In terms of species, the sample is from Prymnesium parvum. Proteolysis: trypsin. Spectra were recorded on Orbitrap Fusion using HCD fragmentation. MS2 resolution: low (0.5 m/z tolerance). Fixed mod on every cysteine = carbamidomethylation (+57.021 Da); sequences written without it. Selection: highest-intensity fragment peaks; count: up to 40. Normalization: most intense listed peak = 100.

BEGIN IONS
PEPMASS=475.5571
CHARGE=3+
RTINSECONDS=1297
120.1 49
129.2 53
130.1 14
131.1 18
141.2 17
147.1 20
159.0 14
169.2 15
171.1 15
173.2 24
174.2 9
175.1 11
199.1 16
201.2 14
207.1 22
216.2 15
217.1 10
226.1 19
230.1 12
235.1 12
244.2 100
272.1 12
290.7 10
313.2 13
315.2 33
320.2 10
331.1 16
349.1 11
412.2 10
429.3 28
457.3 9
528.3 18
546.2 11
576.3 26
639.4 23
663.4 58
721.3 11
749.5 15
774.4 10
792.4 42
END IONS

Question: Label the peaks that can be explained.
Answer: 147.1 (y1 +K), 244.2 (y2 +P), 315.2 (y3 +A), 429.3 (y4 +N), 576.3 (y5 +F), 663.4 (y6 +S), 792.4 (y7 +E), 216.2 (b2 +SK), 331.1 (b3 +D), 546.2 (b5 +NT), 129.2 (y1-H2O), 226.1 (y2-H2O), 412.2 (y4-NH3), 774.4 (y7-H2O), 199.1 (b2-NH3), 313.2 (b3-H2O), 528.3 (b5-H2O), 120.1 (immonium F)

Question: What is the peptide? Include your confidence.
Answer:
1. SKDNTSESFNAPK (99%)

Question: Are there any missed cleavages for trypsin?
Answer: The enzyme failed to cut after K2, giving a count of 1.

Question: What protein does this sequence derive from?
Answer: TolA protein (AB1Y20_022937, A0AB34JES2), residues 280 to 292.

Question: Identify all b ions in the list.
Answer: b2, b3 and b5.